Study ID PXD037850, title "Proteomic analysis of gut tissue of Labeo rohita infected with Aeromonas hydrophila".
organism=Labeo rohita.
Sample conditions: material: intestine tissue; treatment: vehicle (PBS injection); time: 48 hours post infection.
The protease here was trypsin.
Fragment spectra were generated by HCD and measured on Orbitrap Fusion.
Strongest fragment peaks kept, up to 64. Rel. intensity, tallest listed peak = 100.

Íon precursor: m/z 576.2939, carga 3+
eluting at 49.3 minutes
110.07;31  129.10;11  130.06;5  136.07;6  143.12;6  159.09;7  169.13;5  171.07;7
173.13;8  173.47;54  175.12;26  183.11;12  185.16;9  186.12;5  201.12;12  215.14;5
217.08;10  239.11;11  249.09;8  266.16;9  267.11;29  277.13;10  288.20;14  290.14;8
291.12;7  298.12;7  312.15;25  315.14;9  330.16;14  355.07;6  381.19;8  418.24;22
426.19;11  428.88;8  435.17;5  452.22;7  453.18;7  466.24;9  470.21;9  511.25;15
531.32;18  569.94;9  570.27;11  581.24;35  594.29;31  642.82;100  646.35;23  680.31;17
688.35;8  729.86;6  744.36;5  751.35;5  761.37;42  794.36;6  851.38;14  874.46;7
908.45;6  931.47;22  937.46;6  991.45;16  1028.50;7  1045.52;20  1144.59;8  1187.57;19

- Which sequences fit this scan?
  #1 ISELPPVSSEHVGGYR (strong)

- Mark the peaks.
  {"110.07": "imm H", "136.07": "imm Y", "173.13": "a2", "175.12": "y1", "183.11": "b2-H2O", "201.12": "b2", "312.15": "b3-H2O", "330.16": "b3", "452.22": "y4", "594.29": "y11 2+", "642.82": "y12 2+", "688.35": "y6", "991.45": "y9", "1187.57": "y11"}

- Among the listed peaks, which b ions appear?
  b2 and b3.

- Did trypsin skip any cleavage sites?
  It has none.

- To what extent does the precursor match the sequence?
  A theoretical m/z of 576.2968 puts the error at -5.0 ppm.